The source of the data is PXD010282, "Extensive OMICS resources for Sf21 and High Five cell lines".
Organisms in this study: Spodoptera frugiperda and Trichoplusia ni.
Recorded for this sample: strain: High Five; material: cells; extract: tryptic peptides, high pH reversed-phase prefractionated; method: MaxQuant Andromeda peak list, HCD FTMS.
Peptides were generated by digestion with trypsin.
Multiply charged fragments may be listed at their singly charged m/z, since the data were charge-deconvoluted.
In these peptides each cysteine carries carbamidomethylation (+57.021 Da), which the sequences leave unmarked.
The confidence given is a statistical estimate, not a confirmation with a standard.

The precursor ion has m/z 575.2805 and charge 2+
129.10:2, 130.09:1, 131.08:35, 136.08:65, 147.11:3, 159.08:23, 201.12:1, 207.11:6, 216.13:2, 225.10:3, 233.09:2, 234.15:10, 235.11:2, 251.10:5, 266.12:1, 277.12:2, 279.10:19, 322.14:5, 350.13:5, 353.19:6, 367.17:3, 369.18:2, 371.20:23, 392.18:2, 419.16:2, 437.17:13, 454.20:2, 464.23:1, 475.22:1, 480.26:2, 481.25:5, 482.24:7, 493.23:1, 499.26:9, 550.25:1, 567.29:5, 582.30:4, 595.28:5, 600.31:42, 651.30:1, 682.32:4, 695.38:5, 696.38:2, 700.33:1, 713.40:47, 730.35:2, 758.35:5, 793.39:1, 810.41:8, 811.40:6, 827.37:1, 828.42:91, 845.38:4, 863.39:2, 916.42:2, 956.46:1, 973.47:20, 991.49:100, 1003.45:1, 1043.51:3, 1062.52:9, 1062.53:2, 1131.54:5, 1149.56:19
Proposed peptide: SAYDLTQHSK
Confidence in the match: 99%
Alternatives: none found
Modifications: none
Elemental formula: C49H76N14O18
Calculated mass: 1148.5462 Da
Precursor error: +0.2 ppm
Share of listed intensity explained: 92%
Backbone bonds with an ion: 9 of 9
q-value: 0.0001
Measured neutral mass: 1148.546 Da
Order taken from the database: none
Peaks accounted for:
y1	147.11
y2	234.15
y3	371.20
y4	499.26
y5	600.31
y6	713.40
y7	828.42
y8	991.49
y9	1062.52
b2	159.08
b3	322.14
b4	437.17
b5	550.25
b6	651.30
b8	916.42
b9	1003.45
y1-H2O	129.10
y1-NH3	130.09
y2-H2O	216.13
y3-H2O	353.19
y4-H2O	481.25
y4-NH3	482.24
y5-H2O	582.30
y6-H2O	695.38
y6-NH3	696.38
y7-H2O	810.41
y7-NH3	811.40
y8-H2O	973.47
b4-H2O	419.16
b9-H2O++	493.23
a2	131.08
p	1149.56
AY-CO internal	207.11
HS internal	225.10
AY internal	235.11
YD-CO internal	251.10
QH internal	266.12
YD internal	279.10
AYD internal	350.13
TQH internal	367.17
YDL internal	392.18
LTQH internal	480.26
Y immonium	136.08